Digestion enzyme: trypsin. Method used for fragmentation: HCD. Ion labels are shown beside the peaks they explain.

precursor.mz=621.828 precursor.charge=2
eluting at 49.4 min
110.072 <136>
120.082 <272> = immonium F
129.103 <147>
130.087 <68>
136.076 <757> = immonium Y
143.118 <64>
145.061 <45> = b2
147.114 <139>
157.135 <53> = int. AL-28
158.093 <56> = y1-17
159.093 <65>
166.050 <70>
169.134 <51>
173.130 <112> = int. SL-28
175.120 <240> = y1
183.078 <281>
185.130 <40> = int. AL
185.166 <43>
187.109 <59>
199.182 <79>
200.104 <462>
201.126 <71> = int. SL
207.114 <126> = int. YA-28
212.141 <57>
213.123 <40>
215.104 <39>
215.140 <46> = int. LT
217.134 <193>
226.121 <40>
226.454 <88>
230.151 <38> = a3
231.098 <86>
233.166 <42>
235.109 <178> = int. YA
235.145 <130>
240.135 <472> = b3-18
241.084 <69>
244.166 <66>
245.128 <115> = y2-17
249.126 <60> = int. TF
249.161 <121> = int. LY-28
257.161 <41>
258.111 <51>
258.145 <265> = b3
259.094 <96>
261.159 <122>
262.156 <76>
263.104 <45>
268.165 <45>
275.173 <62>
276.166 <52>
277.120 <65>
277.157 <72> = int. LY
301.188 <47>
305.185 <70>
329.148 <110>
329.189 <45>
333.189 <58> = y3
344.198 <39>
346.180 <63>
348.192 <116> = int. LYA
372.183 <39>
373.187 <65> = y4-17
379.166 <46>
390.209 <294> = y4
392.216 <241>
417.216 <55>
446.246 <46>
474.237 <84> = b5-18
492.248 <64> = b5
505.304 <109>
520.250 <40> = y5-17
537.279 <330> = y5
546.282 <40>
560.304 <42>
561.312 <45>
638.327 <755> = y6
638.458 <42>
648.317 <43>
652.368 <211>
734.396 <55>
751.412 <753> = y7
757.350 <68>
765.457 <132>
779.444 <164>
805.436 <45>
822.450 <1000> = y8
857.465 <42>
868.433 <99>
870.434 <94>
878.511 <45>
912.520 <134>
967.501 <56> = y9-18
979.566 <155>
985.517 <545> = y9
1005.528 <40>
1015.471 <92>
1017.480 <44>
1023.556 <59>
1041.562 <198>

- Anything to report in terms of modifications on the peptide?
  Negative.

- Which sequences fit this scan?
  GSLYALTFGASR
Confidence: 0.99

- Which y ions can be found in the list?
  y1, y3, y4, y5, y6, y7, y8 and y9.

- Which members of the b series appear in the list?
  b2, b3 and b5.